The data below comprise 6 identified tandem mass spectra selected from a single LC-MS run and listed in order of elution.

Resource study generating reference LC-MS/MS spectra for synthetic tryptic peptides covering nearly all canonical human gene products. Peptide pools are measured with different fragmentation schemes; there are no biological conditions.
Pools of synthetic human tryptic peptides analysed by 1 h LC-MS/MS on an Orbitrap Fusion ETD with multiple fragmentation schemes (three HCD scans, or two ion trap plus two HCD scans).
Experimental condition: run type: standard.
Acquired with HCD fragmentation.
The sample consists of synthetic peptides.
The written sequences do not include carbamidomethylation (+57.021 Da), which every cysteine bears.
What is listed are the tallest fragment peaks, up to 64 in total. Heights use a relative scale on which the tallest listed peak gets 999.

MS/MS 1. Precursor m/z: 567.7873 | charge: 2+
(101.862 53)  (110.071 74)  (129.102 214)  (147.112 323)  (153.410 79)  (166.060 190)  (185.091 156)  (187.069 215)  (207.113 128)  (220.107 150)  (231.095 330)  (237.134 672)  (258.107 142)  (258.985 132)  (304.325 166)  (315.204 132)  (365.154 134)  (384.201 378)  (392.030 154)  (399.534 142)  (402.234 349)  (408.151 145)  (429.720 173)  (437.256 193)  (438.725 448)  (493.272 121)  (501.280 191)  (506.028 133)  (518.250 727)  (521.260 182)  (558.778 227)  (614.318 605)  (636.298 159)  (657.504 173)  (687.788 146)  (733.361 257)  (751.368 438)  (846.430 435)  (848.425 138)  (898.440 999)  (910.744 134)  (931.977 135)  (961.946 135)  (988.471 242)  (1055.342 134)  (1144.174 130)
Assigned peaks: 147.112 is y1, 315.204 is y3, 402.234 is y4, 614.318 is y6, 751.368 is y7, 898.440 is y8, 518.250 is y9(2+), 237.134 is b2, 384.201 is b3, 521.260 is b4, 988.471 is b9, 129.102 is y1-18, 733.361 is y7-18, 558.778 is precursor-18(2+), 185.091 is int. SP, 110.071 is immonium H
Peptide matches:
1. VHFHPDSPAK (prob. 99%)
PTMs: none
Precursor mass error: -1.5 ppm
Explained intensity: 54%
Observed mass: 1133.560 Da

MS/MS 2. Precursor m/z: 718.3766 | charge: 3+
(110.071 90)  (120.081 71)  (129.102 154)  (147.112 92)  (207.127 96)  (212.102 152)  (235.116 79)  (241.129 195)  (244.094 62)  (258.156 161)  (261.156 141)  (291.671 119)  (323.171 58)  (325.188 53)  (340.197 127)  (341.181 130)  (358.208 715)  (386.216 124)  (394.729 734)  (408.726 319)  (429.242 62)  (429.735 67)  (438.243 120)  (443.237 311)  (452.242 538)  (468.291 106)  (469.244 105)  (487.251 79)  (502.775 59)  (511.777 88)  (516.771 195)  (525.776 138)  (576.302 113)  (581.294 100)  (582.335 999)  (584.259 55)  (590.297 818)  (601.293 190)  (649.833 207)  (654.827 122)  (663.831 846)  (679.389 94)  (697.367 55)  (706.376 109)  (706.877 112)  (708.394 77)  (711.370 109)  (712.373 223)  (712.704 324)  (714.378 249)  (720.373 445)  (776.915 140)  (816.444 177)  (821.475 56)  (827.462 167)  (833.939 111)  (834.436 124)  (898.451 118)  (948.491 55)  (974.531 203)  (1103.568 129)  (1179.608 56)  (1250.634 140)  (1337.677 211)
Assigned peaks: 147.112 is y1, 261.156 is y2, 358.208 is y3, 487.251 is y4, 601.293 is y5, 714.378 is y6, 827.462 is y7, 974.531 is y8, 1103.568 is y9, 1250.634 is y10, 1337.677 is y11, 948.491 is y16(2+), 258.156 is b2, 468.291 is b4, 582.335 is b5, 291.671 is b5(2+), 679.389 is b6, 340.197 is b6(2+), 816.444 is b7, 408.726 is b7(2+), 452.242 is b8(2+), 525.776 is b9(2+), 590.297 is b10(2+), 663.831 is b11(2+), 720.373 is b12(2+), 776.915 is b13(2+), 833.939 is b14(2+), 898.451 is b15(2+), 129.102 is y1-18, 341.181 is y3-17, 469.244 is y4-18, 241.129 is b2-17, 443.237 is b8-18(2+), 516.771 is b9-18(2+), 581.294 is b10-18(2+), 654.827 is b11-18(2+), 711.370 is b12-18(2+), 712.373 is precursor-18(3+), 712.704 is precursor-17(3+), 212.102 is int. NP, 235.116 is int. PH, 244.094 is int. NE, 325.188 is int. PIN, 110.071 is immonium H, 120.081 is immonium F, 834.436 is b14(2+) isotope
Peptide matches:
1. TRPINPHSFEFLINEPNK (prob. 99%)
PTMs: none
Precursor mass error: +0.7 ppm
Explained intensity: 82%
Observed mass: 2152.108 Da

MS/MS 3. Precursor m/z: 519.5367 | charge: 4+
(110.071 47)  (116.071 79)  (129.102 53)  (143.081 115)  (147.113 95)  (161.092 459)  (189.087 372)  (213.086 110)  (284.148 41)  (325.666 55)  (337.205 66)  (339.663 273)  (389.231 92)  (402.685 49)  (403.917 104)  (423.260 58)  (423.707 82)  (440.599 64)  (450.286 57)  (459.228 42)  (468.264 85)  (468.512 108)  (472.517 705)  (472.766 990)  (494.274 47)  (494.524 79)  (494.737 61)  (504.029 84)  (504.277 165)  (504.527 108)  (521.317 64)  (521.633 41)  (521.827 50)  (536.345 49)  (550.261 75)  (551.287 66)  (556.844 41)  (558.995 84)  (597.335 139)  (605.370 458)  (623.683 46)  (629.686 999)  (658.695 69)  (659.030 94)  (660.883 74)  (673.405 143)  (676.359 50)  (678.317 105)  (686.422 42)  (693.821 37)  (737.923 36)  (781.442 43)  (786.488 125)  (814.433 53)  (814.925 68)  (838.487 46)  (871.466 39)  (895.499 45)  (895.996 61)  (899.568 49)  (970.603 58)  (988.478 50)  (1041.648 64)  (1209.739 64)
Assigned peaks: 147.113 is y1, 423.260 is y3, 536.345 is y4, 673.405 is y5, 337.205 is y5(2+), 786.488 is y6, 899.568 is y7, 450.286 is y7(2+), 970.603 is y8, 1041.648 is y9, 521.317 is y9(2+), 556.844 is y10(2+), 1209.739 is y11, 605.370 is y11(2+), 403.917 is y11(3+), 737.923 is y13(2+), 781.442 is y14(2+), 558.995 is y15(3+), 895.499 is y16(2+), 597.335 is y16(3+), 629.686 is y17(3+), 472.517 is y17(4+), 658.695 is y18(3+), 494.274 is y18(4+), 189.087 is b2, 129.102 is y1-18, 660.883 is y12-17(2+), 161.092 is a2, 143.081 is int. AA, 213.086 is int. PD, 550.261 is int. PDISH, 678.317 is int. PDISHQ, 110.071 is immonium H, 472.766 is y17(4+) isotope, 494.524 is y18(4+) isotope, 659.030 is y18(3+) isotope, 895.996 is y16(2+) isotope
Peptide matches:
1. TSPDISHQPAAALLHIYLK (prob. 99%)
PTMs: none
Precursor mass error: -1.7 ppm
Explained intensity: 76%
Observed mass: 2074.118 Da

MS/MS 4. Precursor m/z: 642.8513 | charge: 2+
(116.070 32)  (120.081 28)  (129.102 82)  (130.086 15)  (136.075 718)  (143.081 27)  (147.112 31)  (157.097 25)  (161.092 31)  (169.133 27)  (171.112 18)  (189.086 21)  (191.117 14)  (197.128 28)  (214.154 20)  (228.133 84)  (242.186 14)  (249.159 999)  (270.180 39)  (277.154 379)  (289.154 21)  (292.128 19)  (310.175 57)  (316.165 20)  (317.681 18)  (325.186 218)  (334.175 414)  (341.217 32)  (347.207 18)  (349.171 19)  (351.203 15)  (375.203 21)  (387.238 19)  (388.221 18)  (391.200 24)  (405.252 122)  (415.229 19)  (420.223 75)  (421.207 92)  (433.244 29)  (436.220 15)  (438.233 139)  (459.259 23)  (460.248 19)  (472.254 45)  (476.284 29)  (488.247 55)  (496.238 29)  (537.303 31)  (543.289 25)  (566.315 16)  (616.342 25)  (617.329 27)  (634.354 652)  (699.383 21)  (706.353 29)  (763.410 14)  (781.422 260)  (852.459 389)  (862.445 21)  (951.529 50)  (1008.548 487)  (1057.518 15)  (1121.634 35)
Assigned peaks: 147.112 is y1, 310.175 is y2, 438.233 is y3, 537.303 is y4, 634.354 is y5, 317.681 is y5(2+), 781.422 is y6, 852.459 is y7, 951.529 is y8, 1008.548 is y9, 1121.634 is y10, 277.154 is b2, 334.175 is b3, 433.244 is b4, 129.102 is y1-18, 130.086 is y1-17, 420.223 is y3-18, 421.207 is y3-17, 617.329 is y5-17, 316.165 is b3-18, 415.229 is b4-18, 249.159 is a2, 157.097 is int. GV, 169.133 is int. PV-28, 171.112 is int. LG, 197.128 is int. PV, 228.133 is int. VQ, 270.180 is int. LGV, 292.128 is int. QY, 325.186 is int. PVQ, 341.217 is int. LGVA, 375.203 is int. GVAF, 472.254 is int. FPVQ, 488.247 is int. PVQY, 120.081 is immonium F, 136.075 is immonium Y
Peptide matches:
1. YLGVAFPVQYK (prob. 99%)
PTMs: none
Precursor mass error: -2.6 ppm
Explained intensity: 89%
Observed mass: 1283.688 Da

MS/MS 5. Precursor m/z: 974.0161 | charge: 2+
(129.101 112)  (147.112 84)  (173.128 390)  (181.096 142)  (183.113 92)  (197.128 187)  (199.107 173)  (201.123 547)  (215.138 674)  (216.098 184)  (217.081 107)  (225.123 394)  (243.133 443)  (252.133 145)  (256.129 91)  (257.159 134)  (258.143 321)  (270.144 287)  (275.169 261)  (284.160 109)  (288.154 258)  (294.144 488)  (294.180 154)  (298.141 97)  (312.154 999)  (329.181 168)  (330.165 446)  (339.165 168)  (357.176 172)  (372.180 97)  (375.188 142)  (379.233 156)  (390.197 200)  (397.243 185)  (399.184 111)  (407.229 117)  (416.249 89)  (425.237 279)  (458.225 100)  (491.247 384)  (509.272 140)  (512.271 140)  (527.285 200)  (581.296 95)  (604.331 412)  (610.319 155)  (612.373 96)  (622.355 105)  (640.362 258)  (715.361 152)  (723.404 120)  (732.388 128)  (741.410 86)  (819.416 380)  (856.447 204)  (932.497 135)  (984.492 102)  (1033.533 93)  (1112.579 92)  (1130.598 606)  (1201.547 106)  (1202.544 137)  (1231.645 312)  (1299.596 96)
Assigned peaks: 147.112 is y1, 275.169 is y2, 390.197 is y3, 491.247 is y4, 604.331 is y5, 732.388 is y6, 819.416 is y7, 932.497 is y8, 1033.533 is y9, 1130.598 is y10, 1231.645 is y11, 243.133 is b2, 330.165 is b3, 129.101 is y1-18, 257.159 is y2-18, 258.143 is y2-17, 715.361 is y6-17, 1112.579 is y10-18, 225.123 is b2-18, 312.154 is b3-18, 425.237 is b4-18, 512.271 is b5-18, 215.138 is a2, 173.128 is int. LS-28, 181.096 is int. TP-18, 183.113 is int. LS-18, 199.107 is int. TP, 201.123 is int. LS, 216.098 is int. SQ, 217.081 is int. TD, 270.144 is int. SLS-18, 288.154 is int. SLS, 329.181 is int. LSQ, 375.188 is int. SLSS, 458.225 is int. QLTD, 640.362 is int. PTLSQL
Peptide matches:
1. ELSLSSVTPTLSQLTDQK (prob. 99%)
PTMs: none
Precursor mass error: -1.6 ppm
Explained intensity: 71%
Observed mass: 1946.018 Da

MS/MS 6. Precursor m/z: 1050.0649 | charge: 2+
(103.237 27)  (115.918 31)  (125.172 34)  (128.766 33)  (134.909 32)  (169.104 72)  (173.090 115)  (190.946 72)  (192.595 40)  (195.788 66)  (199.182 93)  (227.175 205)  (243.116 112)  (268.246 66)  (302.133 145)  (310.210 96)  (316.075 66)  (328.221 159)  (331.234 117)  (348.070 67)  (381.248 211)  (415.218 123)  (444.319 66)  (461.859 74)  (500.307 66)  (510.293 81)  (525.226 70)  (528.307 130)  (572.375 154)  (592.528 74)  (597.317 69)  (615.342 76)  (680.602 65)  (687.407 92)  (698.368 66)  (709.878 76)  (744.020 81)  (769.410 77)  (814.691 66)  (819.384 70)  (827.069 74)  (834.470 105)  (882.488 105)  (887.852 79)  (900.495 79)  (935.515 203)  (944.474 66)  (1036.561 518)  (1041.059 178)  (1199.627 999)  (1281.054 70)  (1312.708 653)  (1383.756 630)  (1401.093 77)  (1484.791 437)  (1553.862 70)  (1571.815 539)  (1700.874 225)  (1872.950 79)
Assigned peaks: 331.234 is y3, 444.319 is y4, 572.375 is y5, 687.407 is y6, 834.470 is y7, 935.515 is y8, 1036.561 is y9, 1199.627 is y10, 1312.708 is y11, 1383.756 is y12, 1484.791 is y13, 1571.815 is y14, 1700.874 is y15, 1872.950 is y17, 227.175 is b2, 328.221 is b3, 528.307 is b5, 615.342 is b6, 900.495 is b9, 310.210 is b3-18, 381.248 is b4-18, 510.293 is b5-18, 597.317 is b6-18, 698.368 is b7-18, 769.410 is b8-18, 882.488 is b9-18, 199.182 is a2, 500.307 is a5, 1041.059 is precursor-18(2+), 173.090 is int. TA, 302.133 is int. TAE, 415.218 is int. LTAE
Peptide matches:
1. LLTAESTALYTTFDQILAK (prob. 99%)
PTMs: none
Precursor mass error: -2.2 ppm
Explained intensity: 80%
Observed mass: 2098.115 Da